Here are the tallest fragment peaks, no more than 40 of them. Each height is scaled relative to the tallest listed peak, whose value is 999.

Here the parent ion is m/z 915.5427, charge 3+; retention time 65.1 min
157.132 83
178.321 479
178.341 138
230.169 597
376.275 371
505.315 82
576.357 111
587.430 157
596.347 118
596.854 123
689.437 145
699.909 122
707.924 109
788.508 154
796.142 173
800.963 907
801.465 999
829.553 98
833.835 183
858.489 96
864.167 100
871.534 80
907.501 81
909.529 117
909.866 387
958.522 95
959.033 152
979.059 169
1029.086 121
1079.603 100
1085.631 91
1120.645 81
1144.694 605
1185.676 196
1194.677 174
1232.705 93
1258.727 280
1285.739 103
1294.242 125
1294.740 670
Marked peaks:
- 376.28: y1
- 505.32: y2
- 576.36: y3
- 689.44: y4
- 788.51: y5
- 858.49: y14^2
- 958.52: y16^2
- 1079.60: y18^2
- 587.43: b1
- 829.55: b3
- 1144.69: b6
- 1258.73: b7
- 707.92: b8^2
- 800.96: b10^2
- 979.06: b14^2
- 1120.65: b17^2
- 909.53: precursor-H2O^3
- 909.87: precursor-NH3^3
- 230.17: whole tag
- 801.47: b10^2+i
Possible identities:
  (+229.16)-K(+229.16)LELSDNRVSGGLEVLAEK(+229.16) | 99%
Modified residues: a TMT 6/10/11-plex tag on the N-terminus, a TMT 6/10/11-plex tag on K1 and a TMT 6/10/11-plex tag on K19 | Bond coverage: 12 of 18 | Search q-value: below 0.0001 | Protein: Acidic leucine-rich nuclear phosphoprotein 32 family member A (ANP32A, P39687) | Residues: 68-86 | Organism: Homo sapiens | Measured neutral mass: 2743.606 Da | Order not shown by the fragments: L2-E3, L4-S5, V9-S10, G11-E14

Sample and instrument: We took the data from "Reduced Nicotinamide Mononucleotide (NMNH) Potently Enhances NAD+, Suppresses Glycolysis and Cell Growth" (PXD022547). Origin (species): Homo sapiens. Sample conditions: material: cultured cells. The sample was digested using trypsin. For these measurements the instrument was Orbitrap Fusion Lumos and fragmentation was done by HCD.